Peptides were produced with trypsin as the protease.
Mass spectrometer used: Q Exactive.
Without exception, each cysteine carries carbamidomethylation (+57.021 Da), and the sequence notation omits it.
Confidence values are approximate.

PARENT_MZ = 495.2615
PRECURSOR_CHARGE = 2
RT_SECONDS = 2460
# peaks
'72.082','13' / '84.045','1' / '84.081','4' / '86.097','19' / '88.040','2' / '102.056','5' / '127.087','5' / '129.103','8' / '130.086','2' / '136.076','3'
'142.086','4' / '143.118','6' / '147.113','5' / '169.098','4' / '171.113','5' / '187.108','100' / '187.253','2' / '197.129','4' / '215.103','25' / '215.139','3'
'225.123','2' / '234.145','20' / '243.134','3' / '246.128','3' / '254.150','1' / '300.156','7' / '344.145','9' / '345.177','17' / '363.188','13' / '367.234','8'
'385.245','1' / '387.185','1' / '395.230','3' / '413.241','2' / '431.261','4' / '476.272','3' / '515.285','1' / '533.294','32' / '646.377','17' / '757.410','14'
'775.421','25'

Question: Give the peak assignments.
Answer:
- 147.11: y1 +K
- 234.15: y2 +S
- 363.19: y3 +Q[+0.9840]
- 476.27: y4 +I
- 533.29: y5 +G
- 646.38: y6 +L
- 775.42: y7 +E
- 215.10: b2 +DV
- 344.15: b3 +E
- 129.10: y1-H2O
- 130.09: y1-NH3
- 345.18: y3-H2O
- 515.29: y5-H2O
- 757.41: y7-H2O
- 88.04: a1
- 187.11: a2
- 143.12: int LG-CO
- 171.11: int LG
- 215.14: int EL-CO
- 225.12: int EL-H2O
- 243.13: int EL
- 300.16: int ELG
- 387.19: int GIQ[+0.9840]S
- 413.24: int ELGI
- 72.08: immonium V
- 84.05: immonium E-H2O
- 84.08: immonium K-NH3
- 86.10: immonium L/I
- 102.06: immonium E

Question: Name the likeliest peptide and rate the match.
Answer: DVELGIQ[+0.9840]SK
P(correct): 99%

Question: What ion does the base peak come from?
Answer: The ion at m/z 187.108 is a2, corresponding to the first 2 residues (DV), charge 1+, minus CO.

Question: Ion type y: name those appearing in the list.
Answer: y1, y2, y3, y4, y5, y6 and y7.